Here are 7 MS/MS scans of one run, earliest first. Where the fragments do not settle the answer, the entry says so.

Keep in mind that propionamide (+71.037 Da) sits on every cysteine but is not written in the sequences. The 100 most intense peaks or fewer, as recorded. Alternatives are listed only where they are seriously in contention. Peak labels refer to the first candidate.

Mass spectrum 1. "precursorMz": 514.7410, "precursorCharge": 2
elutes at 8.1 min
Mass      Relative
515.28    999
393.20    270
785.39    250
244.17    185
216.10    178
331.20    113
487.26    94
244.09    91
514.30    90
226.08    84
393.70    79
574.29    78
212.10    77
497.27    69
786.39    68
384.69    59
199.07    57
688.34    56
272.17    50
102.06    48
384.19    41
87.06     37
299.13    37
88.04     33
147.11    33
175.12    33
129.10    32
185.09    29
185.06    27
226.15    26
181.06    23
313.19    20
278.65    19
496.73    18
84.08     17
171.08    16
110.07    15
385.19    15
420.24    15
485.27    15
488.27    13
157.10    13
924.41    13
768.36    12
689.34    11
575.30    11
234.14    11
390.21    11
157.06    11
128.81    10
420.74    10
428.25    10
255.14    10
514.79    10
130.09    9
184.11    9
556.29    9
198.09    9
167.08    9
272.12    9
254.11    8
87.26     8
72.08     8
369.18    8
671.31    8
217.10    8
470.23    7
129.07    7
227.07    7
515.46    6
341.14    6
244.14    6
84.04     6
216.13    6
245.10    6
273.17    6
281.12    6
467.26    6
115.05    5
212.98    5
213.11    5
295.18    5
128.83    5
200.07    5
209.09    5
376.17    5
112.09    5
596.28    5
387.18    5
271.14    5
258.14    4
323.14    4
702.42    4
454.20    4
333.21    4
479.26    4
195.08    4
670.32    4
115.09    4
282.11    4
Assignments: y1 175.12, y3 390.21, y4 487.26, y5 574.29, y6 688.34, y7 785.39, y7^2 393.20, b2 244.09, b3 341.14, y4-NH3 470.23, y5-H2O 556.29, y5-H2O^2 278.65, y6-H2O 670.32, y6-NH3 671.31, y7-NH3 768.36, y7-H2O^2 384.19, y7-NH3^2 384.69, b2-H2O 226.08, b2-NH3 227.07, b3-H2O 323.14, a1 87.06, a2 216.10, int(SP-CO) 157.10, int(SP-H2O) 167.08, int(PN-CO) 184.11, int(SP) 185.09, int(PN) 212.10, int(SPS-H2O) 254.11, int(SPS) 272.12, int(PNS-H2O) 281.12, int(PNS) 299.13, Imm-E-H2O 84.04, Imm-E 102.06, Imm-R-NH3 112.09, int(PN) isotope 213.11, a2 isotope 217.10, b2 isotope 245.10, y7-NH3^2 isotope 385.19, y7^2 isotope 393.70, y5 isotope 575.30, y6 isotope 689.34, y7 isotope 786.39
Matches: {"NEPNSPSQR": "confident, 99%"}
Modified residues: none | Error: -0.8 ppm | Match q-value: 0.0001
Likely also present: STHQAAVVSK (2+, m/z 514.28): y1 147.11, y2 234.14, y3 333.21, b4 454.20, b6 596.28, y7 702.42

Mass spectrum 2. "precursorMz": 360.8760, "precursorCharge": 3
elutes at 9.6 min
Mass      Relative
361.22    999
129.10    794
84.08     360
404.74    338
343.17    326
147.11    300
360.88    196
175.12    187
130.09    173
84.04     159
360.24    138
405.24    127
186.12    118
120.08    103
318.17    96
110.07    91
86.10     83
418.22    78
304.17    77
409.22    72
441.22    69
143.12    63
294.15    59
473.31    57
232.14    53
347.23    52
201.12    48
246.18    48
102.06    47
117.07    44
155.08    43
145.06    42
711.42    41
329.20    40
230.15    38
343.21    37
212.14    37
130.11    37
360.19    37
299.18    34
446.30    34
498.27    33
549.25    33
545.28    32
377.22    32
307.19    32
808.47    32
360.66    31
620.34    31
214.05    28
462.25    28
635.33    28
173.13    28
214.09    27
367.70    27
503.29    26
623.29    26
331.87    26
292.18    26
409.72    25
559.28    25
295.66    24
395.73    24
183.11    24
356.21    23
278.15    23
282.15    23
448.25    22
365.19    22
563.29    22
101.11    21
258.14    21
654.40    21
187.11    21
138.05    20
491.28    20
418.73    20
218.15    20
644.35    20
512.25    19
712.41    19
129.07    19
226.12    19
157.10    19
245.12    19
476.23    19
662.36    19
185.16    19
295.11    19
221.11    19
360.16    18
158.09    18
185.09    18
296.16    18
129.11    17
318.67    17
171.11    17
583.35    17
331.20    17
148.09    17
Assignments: y1 147.11, y3^2 171.11, y7 808.47, y7^2 404.74, y8^2 448.25, b2 186.12, y1-H2O 129.10, y1-NH3 130.09, a1 101.11, parent^3 360.88, Imm-Q-NH3 84.04, Imm-K-NH3 84.08, y1-H2O isotope 130.11, y7^2 isotope 405.24
Matches: {"KGSQKNPPPK": "unlikely, 25%"}

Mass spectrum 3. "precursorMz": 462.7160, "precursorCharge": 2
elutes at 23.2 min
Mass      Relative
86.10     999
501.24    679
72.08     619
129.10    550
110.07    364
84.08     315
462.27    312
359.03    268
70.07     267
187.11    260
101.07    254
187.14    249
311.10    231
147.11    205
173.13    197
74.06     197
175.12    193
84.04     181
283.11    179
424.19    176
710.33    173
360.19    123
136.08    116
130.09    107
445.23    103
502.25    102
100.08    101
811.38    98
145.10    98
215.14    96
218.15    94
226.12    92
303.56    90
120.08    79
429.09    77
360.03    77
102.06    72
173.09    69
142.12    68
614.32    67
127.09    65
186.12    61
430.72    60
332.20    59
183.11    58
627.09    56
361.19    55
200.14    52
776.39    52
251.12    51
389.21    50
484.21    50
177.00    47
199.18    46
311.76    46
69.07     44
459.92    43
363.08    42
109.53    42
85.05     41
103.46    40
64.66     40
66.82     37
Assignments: y1 175.12, y5 501.24, y5^2 251.12, y6 614.32, b2 311.10, b3 424.19, y5-NH3 484.21, b3-CH4SO 360.19, a2 283.11, parent-CH4SO^2 430.72, Imm-P 70.07, Imm-L/I 86.10, Imm-Y 136.08, b3-CH4SO isotope 361.19, y5 isotope 502.25
Matches: {"M(ox)YIPGGDR": "probable, 90%"}
Modified residues: oxidation on M1 | Error: +0.4 ppm | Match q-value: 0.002

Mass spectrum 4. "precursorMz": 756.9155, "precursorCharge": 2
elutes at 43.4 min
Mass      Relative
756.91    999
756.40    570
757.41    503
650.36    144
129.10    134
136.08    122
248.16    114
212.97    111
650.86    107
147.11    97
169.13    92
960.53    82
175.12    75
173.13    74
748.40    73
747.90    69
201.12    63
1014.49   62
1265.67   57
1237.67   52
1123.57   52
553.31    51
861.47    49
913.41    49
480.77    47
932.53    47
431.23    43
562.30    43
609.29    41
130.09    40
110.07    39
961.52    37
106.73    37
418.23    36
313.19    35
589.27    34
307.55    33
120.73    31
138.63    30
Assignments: y1 147.11, y2 248.16, y5 553.31, b7 861.47, b7^2 431.23, b8 960.53, b8^2 480.77, b9 1123.57, b9^2 562.30, b11 1265.67, y1-H2O 129.10, y1-NH3 130.09, a8 932.53, a11 1237.67, parent-H2O^2 747.90, parent-NH3^2 748.40, parent^2 756.91, Imm-Y 136.08, parent^2 isotope 757.41
Matches: {"RPYPYLAVYAATK": "probable, 90%"}
Modified residues: none | Error: +1.8 ppm | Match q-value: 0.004

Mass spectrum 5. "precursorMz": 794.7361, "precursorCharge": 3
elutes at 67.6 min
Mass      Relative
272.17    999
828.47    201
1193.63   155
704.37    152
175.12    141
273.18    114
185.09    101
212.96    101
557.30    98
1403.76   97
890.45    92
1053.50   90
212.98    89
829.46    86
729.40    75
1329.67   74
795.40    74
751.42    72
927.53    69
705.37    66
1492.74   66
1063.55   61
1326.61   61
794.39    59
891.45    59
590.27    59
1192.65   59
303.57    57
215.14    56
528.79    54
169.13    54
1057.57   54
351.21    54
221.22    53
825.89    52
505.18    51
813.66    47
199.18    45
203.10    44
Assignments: y1 175.12, y2 272.17, y5 557.30, y6 704.37, y7 890.45, y8 1053.50, y11 1326.61, b8 729.40, b9 828.47, b10 927.53, b11^2 528.79, b14 1329.67, b15 1492.74, y2 isotope 273.18, y6 isotope 705.37, y7 isotope 891.45
Matches: {"AGIHGPPVVVEGSEYWFVADPR": "probable, 90%"}
Modified residues: none | Error: +2.5 ppm | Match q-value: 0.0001

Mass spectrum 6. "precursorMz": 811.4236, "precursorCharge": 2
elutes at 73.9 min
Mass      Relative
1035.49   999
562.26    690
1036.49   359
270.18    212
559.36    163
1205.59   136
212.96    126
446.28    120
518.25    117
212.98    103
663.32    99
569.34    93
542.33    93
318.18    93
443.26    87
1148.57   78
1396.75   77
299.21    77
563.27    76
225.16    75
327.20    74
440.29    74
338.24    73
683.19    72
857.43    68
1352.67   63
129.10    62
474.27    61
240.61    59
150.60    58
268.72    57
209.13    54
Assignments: y5 562.26, y6 663.32, y10 1035.49, y10^2 518.25, y11 1148.57, y12 1205.59, y13 1352.67, b3 270.18, b5 474.27, b6-H2O 569.34, a2 129.10, a5 446.28, int(LFG) 318.18, y5 isotope 563.27, y10 isotope 1036.49
Matches: {"GVLFGLPGAFTPGCSK": "probable, 90%"}
Modified residues: only the fixed ones | Error: -0.5 ppm | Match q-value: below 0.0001

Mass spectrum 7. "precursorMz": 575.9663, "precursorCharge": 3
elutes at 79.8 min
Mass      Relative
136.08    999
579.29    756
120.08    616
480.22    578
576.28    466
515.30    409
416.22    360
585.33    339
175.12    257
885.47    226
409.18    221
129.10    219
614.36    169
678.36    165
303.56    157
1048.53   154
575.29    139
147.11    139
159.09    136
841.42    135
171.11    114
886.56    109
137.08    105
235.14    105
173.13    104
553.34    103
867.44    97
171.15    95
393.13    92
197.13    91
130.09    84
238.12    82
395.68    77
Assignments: y1 175.12, y3 409.18, y4 480.22, y5 579.29, y6 678.36, y7 841.42, b2 171.11, b9 885.47, b10 1048.53, y4-CH4SO 416.22, y5-CH4SO 515.30, y6-CH4SO 614.36, Imm-Y 136.08, Imm-Y isotope 137.08
Matches: {"IGVQLTDSAYVVASM(ox)R": "probable, 90%"}
Modified residues: oxidation on M15 | Error: +0.2 ppm | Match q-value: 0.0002

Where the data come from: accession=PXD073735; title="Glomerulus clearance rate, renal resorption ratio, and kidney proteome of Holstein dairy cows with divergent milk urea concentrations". Taxonomy: Bos taurus. The sample: strain: German Holstein; material: kidney cortex and medulla; medium: total mixed ration, 15% crude protein. The sample was digested using trypsin. Acquired on Q Exactive HF.